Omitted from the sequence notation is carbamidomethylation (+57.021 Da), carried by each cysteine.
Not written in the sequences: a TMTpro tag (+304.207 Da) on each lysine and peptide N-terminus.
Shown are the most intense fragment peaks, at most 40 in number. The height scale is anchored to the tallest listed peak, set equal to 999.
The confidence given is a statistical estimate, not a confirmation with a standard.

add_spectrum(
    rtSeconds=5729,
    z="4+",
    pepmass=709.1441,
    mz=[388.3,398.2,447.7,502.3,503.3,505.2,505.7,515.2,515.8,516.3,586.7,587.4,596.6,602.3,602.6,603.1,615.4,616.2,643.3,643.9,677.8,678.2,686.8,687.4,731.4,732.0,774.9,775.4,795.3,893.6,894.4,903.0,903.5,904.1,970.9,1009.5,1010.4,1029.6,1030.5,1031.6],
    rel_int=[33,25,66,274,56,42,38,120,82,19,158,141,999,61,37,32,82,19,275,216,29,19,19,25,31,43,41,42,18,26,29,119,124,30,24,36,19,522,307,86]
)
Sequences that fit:
- GYAAGAVDYISKPFDPWVLR, probability 0.90
Monoisotopic mass: 2832.5460 Da | Precursor error: +0.5 ppm | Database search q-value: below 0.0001 | Order taken from the database: G1-A3, A4-V7, S11-K12, P13-R20
Peak assignments: 515.2 y8(2+); 586.7 b9(2+); 596.6 b3; 643.3 b10(2+); 774.9 y10(2+); 894.4 b7; 903.5 b12(2+); 1009.5 b8; 1010.4 b8 isotope; 1029.6 y8; 1030.5 y8 isotope

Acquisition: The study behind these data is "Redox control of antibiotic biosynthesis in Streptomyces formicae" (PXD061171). Taxonomy: Streptomyces formicae. Experimental condition: material: whole-cell biomass; medium: SFM agar; time: 5 days growth. The digesting enzyme was trypsin. Setup: Orbitrap Eclipse, CID. Low-resolution MS/MS; allow 0.5 m/z on fragment masses.